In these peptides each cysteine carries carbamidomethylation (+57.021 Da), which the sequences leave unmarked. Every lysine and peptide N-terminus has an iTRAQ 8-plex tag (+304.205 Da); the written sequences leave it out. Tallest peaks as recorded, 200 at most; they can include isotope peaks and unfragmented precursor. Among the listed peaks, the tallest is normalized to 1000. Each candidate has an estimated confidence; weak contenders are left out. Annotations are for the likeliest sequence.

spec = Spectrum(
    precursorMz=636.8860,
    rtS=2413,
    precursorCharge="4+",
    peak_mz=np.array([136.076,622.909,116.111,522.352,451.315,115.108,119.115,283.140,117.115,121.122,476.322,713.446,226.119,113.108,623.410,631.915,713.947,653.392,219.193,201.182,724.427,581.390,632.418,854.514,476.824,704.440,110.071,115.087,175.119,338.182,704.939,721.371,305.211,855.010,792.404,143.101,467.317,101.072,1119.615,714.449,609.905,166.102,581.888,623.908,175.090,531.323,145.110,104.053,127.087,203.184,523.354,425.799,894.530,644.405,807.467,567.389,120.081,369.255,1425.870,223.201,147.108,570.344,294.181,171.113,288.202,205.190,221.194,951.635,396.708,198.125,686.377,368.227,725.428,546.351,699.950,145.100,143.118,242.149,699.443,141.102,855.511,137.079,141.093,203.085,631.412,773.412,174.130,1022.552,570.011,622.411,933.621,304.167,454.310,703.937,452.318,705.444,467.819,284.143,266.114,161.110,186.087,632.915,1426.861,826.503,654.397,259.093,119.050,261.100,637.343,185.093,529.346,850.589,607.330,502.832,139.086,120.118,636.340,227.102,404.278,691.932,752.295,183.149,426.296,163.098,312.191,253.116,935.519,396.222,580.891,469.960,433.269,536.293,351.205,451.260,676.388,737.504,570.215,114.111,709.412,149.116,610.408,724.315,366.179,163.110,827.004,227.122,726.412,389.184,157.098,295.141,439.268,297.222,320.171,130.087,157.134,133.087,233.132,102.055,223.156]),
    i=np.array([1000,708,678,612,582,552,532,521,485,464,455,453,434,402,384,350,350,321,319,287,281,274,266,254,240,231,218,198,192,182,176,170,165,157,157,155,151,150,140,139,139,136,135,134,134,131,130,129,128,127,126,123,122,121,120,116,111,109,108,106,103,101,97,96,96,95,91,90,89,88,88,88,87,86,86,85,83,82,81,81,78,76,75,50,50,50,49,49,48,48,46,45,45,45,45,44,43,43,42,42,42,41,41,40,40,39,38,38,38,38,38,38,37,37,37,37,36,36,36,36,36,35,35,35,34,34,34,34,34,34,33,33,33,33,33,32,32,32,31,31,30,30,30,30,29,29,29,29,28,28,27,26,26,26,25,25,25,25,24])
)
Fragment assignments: 451.315 -> y1 +K, 522.352 -> y2 +A, 653.392 -> y3 +M, 724.427 -> y4 +A, 894.530 -> y6 +GL, 737.504 -> b1 +K, 369.255 -> b1++, 850.589 -> b2 +L, 425.799 -> b2++, 951.635 -> b3 +T, 476.322 -> b3++, 581.390 -> b5++ +PI, 631.915 -> b6++ +T, 1425.870 -> b7 +Y, 713.446 -> b7++, 854.514 -> b10++ +PQG, 933.621 -> b3-H2O, 467.317 -> b3-H2O++, 622.909 -> b6-H2O++, 704.440 -> b7-H2O++, 143.118 -> GL-CO internal, 171.113 -> GL internal, 175.090 -> AM-CO internal, 186.087 -> QG internal, 203.085 -> AM internal, 226.119 -> PQ internal, 242.149 -> GLA internal, 283.140 -> PQG internal, 294.181 -> LTP-H2O internal, 312.191 -> LTP internal, 396.222 -> PQGL internal, 101.072 -> imm(Q), 104.053 -> imm(M), 136.076 -> imm(Y), 305.211 -> tag ion, 113.108 -> reporter ion, 114.111 -> reporter ion, 115.108 -> reporter ion, 116.111 -> reporter ion, 117.115 -> reporter ion, 119.115 -> reporter ion, 120.118 -> reporter ion, 121.122 -> reporter ion, 137.079 -> imm(Y) iso1, 227.122 -> PQ internal iso1, 284.143 -> PQG internal iso1, 452.318 -> y1 iso1, 467.819 -> b3-H2O++ iso1, 476.824 -> b3++ iso1, 523.354 -> y2 iso1, 581.888 -> b5++ iso1, 623.410 -> b6-H2O++ iso1, 623.908 -> b6-H2O++ iso2, 632.418 -> b6++ iso1, 632.915 -> b6++ iso2, 654.397 -> y3 iso1, 704.939 -> b7-H2O++ iso1, 705.444 -> b7-H2O++ iso2, 713.947 -> b7++ iso1, 714.449 -> b7++ iso2, 725.428 -> y4 iso1, 855.010 -> b10++ iso1, 855.511 -> b10++ iso2, 1426.861 -> b7 iso1
Candidate: KLTPITYPQGLAMAK
Confidence in the match: almost certain
Mods: only the fixed ones | Formula: C96[13C]21H198N27[15N]3O29S | Mass error: -5.0 ppm | Share of listed intensity explained: 68% | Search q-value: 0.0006 | Protein: small monomeric GTPase (A0A0K0YD76) | Observed mass: 2543.515 Da | Order not fixed by the main ion series: P4-I5, P8-Q9

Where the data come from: The digesting enzyme was trypsin. Spectra were acquired on Q Exactive.